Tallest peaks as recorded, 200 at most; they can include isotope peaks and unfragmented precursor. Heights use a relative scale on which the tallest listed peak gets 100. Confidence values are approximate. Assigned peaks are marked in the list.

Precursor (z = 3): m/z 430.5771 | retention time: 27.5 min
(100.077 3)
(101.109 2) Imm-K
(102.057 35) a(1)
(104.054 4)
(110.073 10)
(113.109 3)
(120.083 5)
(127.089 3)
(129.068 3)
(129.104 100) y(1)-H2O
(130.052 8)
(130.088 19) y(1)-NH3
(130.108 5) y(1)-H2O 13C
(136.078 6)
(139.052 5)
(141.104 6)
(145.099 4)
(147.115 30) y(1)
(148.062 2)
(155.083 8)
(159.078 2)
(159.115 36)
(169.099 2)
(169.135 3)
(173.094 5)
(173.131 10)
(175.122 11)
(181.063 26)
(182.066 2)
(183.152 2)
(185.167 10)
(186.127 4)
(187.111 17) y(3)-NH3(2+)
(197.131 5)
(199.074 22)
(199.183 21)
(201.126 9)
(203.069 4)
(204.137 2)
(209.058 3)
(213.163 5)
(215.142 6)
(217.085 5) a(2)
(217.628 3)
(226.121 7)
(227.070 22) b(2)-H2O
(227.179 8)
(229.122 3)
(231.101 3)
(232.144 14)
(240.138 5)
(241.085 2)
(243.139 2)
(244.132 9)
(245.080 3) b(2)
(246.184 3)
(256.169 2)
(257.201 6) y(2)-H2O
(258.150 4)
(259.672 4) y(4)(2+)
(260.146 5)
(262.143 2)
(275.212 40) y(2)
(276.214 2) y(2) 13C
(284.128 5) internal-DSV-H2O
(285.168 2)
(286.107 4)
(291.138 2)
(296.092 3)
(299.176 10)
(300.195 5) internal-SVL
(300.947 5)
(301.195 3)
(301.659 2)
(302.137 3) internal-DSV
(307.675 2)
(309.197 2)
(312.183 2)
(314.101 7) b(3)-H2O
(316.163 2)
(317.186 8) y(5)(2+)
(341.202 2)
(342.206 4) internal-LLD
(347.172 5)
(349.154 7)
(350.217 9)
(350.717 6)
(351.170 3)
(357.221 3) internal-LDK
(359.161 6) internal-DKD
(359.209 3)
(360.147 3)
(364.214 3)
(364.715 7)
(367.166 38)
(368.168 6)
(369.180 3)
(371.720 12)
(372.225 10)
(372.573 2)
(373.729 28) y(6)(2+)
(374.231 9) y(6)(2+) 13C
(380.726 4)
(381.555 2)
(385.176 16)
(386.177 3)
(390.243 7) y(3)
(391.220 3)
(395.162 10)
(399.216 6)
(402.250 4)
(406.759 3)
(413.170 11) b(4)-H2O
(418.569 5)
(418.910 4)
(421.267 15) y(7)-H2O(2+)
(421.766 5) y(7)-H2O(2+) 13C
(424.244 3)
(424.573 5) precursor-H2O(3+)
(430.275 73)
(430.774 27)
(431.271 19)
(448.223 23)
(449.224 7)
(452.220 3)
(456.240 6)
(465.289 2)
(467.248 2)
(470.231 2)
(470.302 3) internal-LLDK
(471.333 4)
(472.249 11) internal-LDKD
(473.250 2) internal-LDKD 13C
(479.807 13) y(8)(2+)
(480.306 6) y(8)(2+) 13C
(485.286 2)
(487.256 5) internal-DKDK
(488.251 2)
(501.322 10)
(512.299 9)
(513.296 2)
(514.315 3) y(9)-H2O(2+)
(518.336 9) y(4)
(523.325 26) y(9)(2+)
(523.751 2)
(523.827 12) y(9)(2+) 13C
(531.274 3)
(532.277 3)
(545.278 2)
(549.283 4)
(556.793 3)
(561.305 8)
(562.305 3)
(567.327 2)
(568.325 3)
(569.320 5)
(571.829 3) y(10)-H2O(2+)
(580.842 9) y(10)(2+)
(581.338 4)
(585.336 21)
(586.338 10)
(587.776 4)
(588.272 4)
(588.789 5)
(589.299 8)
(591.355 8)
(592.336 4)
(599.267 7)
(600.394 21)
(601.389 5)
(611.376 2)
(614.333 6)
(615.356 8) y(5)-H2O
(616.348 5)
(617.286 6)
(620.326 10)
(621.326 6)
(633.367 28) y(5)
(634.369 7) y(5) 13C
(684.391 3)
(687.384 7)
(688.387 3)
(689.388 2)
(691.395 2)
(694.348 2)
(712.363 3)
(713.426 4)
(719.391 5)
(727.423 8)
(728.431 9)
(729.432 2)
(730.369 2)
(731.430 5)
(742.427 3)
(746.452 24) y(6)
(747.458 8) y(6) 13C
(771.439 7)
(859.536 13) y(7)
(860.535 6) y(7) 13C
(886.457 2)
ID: EDSVLLDKDKK, confident
PTMs: none
Molecular formula: C55H96N14O21
Source protein: histidine kinase (walK, A0A1D2K437)
Species: Brochothrix thermosphacta
Measured neutral mass: 1288.709 Da

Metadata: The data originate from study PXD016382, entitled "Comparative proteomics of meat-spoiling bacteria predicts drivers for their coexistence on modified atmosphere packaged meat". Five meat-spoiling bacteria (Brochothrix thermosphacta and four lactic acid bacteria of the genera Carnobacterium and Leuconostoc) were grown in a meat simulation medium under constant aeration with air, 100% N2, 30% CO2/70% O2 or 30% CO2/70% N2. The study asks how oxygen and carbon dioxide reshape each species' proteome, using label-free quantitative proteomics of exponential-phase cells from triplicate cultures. Sample conditions: material: bacterial cells; medium: meat simulation medium; time: exponential growth phase. The enzyme used for digestion was trypsin. MS/MS on Q Exactive HF-X, fragmentation by HCD.